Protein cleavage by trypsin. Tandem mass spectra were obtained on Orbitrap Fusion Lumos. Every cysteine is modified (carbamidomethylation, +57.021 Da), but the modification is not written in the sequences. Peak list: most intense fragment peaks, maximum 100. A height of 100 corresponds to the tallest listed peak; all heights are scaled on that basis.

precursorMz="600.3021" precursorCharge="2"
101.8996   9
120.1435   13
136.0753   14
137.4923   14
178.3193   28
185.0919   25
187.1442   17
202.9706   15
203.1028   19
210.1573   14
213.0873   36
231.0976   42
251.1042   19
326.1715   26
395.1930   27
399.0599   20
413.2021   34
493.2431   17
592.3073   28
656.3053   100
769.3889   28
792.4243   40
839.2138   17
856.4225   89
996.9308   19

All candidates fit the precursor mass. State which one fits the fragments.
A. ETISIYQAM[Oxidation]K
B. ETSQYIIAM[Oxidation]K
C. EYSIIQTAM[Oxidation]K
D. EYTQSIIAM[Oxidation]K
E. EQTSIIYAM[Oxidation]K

Choose A, ETISIYQAM[Oxidation]K.

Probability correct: 0.99
Fragment assignments:
| m/z | ion |
|---|---|
| 136.0753 | imm(Y) |
| 203.1028 | a2 |
| 213.0873 | b2-H2O |
| 231.0976 | b2 |
| 326.1715 | b3-H2O |
| 413.2021 | b4-H2O |
| 493.2431 | y4 |
| 592.3073 | y5-CH4SO |
| 656.3053 | y5 |
| 769.3889 | y6 |
| 792.4243 | y7-CH4SO |
| 856.4225 | y7 |